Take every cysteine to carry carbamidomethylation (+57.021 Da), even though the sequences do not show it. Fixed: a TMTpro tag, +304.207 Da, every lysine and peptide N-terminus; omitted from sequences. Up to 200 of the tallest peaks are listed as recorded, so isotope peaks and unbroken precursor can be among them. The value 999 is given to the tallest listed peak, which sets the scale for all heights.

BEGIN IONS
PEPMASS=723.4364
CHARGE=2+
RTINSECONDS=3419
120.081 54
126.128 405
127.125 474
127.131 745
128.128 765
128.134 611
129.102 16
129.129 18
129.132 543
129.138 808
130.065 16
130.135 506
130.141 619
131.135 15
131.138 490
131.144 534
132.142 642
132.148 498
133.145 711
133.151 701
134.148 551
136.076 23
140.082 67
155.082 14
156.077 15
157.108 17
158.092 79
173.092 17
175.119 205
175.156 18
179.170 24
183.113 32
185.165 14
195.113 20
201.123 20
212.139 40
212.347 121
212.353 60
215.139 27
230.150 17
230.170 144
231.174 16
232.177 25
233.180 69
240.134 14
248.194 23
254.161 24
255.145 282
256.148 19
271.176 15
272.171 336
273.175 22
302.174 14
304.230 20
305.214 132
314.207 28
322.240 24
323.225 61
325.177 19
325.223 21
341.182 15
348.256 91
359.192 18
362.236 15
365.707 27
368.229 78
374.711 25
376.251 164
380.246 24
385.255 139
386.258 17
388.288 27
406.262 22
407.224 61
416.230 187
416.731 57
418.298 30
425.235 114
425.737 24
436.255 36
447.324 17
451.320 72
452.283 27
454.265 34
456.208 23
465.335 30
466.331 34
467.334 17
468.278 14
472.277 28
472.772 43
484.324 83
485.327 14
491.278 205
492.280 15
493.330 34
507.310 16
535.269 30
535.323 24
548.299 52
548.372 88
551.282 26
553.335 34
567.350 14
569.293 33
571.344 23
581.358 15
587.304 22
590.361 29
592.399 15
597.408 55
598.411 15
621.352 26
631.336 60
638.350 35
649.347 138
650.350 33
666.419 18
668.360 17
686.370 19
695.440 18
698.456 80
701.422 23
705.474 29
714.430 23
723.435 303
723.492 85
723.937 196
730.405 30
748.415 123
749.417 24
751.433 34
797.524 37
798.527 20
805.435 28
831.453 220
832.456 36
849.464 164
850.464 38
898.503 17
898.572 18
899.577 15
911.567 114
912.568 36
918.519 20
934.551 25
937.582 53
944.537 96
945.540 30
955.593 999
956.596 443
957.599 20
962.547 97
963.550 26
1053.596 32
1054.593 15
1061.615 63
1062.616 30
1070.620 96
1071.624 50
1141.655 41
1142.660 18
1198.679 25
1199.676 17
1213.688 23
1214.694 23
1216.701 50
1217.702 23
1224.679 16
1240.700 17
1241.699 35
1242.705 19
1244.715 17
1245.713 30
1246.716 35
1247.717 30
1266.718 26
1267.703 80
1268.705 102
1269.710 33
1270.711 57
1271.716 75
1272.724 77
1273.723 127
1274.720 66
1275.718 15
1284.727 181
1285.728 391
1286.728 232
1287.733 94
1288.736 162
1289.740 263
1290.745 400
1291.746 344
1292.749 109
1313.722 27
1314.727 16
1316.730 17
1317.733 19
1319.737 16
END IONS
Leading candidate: ADGTVTLVLPR (confident, 99%)
Calculated monoisotopic mass: 1444.8574 Da
Explained intensity: 71%
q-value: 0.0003
Taxon: Rattus norvegicus
Neutral mass: 1444.858 Da
Fragment assignments:
126.128 reporter ion
127.125 reporter ion
127.131 reporter ion
128.128 reporter ion
128.134 reporter ion
129.129 reporter ion
129.132 reporter ion
129.138 reporter ion
130.135 reporter ion
130.141 reporter ion
131.135 reporter ion
131.138 reporter ion
131.144 reporter ion
132.142 reporter ion
132.148 reporter ion
133.145 reporter ion
133.151 reporter ion
134.148 reporter ion
157.108 y1-H2O
158.092 y1-NH3
175.119 y1
183.113 internal TV-H2O
201.123 internal TV
215.139 internal TL
254.161 y2-H2O
255.145 y2-NH3
256.148 y2-NH3 13C
272.171 y2
273.175 y2 13C
305.214 tag ion
314.207 internal VTL
348.256 a1
359.192 internal GTVT
368.229 y3-NH3
376.251 b1
385.255 y3
386.258 y3 13C
484.324 y4
485.327 y4 13C
491.278 b2
492.280 b2 13C
548.299 b3
597.408 y5
598.411 y5 13C
621.352 a4
631.336 b4-H2O
649.347 b4
650.350 b4 13C
698.456 y6
714.430 p-H2O²⁺
723.435 p²⁺
723.937 p²⁺ 13C
730.405 b5-H2O
748.415 b5
749.417 b5 13C
797.524 y7
798.527 y7 13C
831.453 b6-H2O
832.456 b6-H2O 13C
849.464 b6
850.464 b6 13C
898.572 y8
899.577 y8 13C
934.551 a7
937.582 y9-H2O
944.537 b7-H2O
945.540 b7-H2O 13C
955.593 y9
956.596 y9 13C
957.599 y9 13C2
962.547 b7
963.550 b7 13C
1053.596 y10-NH3
1054.593 y10-NH3 13C
1061.615 b8
1062.616 b8 13C
1070.620 y10
1071.624 y10 13C

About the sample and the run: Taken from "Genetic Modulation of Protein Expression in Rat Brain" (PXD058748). Sample species: Rattus norvegicus. Recorded for this sample: material: whole brain. For digestion, trypsin was used. The fragmentation method was HCD, and the measurements were made on Orbitrap Fusion.